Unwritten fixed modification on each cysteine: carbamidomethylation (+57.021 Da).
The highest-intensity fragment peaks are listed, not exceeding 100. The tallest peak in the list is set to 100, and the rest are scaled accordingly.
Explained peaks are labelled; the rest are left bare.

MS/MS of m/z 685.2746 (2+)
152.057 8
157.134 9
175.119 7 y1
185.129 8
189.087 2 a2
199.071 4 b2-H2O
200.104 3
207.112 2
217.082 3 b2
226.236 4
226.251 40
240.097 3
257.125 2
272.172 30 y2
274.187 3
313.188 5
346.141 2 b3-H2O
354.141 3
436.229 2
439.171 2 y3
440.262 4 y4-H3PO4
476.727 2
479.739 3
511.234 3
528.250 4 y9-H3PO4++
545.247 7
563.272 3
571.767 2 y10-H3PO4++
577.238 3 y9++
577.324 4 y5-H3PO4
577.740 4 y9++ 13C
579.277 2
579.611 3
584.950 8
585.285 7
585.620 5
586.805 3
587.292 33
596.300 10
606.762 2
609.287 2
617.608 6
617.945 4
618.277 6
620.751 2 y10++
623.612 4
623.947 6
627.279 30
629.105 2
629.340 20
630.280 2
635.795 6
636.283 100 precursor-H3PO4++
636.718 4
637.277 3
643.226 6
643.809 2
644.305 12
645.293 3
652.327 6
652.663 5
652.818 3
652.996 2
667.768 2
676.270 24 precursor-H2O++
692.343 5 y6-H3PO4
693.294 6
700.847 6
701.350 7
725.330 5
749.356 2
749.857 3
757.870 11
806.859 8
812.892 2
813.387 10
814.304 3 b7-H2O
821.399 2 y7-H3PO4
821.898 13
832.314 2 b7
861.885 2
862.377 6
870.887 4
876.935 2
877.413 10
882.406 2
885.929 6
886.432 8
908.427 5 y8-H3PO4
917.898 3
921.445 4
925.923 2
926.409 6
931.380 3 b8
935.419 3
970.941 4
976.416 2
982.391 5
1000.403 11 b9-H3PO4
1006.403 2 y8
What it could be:
- ESFSEDHVS[Phospho]PR	99%
PTMs: phosphorylation on S9; Chemical formula: C54H81N16O24P; Calculated mass: 1368.5347 Da; Mass error: -0.1 ppm; Neutral mass: 1368.535 Da

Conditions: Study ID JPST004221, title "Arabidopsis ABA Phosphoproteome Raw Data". The specimen is from Arabidopsis thaliana. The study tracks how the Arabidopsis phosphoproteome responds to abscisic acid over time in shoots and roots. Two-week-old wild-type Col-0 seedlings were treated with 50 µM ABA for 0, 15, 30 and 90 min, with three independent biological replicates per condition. Recorded for this sample: strain: Col-0; genotype: wild type; material: root; treatment: abscisic acid (ABA); dose: 50 µM; time: 0 min; extract: phosphopeptide enrichment (HAMMOC). Digestion: trypsin. Spectra were recorded on Q Exactive using HCD fragmentation.